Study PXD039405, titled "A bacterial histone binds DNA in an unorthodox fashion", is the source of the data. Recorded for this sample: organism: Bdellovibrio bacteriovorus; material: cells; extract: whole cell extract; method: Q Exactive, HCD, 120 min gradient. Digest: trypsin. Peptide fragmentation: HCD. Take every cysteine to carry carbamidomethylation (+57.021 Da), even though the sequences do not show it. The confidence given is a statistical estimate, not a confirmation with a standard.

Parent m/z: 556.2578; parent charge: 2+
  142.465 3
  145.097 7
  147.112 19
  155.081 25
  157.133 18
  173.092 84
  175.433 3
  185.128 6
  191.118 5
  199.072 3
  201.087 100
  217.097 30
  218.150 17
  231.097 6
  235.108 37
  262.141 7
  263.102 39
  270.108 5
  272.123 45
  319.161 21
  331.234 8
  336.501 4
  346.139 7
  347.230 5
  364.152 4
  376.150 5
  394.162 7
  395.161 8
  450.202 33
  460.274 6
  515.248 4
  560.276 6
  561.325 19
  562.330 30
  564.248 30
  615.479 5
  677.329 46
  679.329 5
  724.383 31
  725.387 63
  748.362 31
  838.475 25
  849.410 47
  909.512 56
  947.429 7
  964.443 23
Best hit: FDTALNMGDK (99%)
Modifications: none
Molecular formula: C47H74N12O17S
Calculated monoisotopic mass: 1110.5016 Da
Matched intensity: 35%
Cleavages seen: 9 of 9
Fragment assignments:
147.112,y1
235.108,a2
262.141,y2
263.102,b2
319.161,y3
346.139,b3-H2O
364.152,b3
450.202,y4
564.248,y5
677.329,y6
748.362,y7
849.410,y8
947.429,y9-NH3
964.443,y9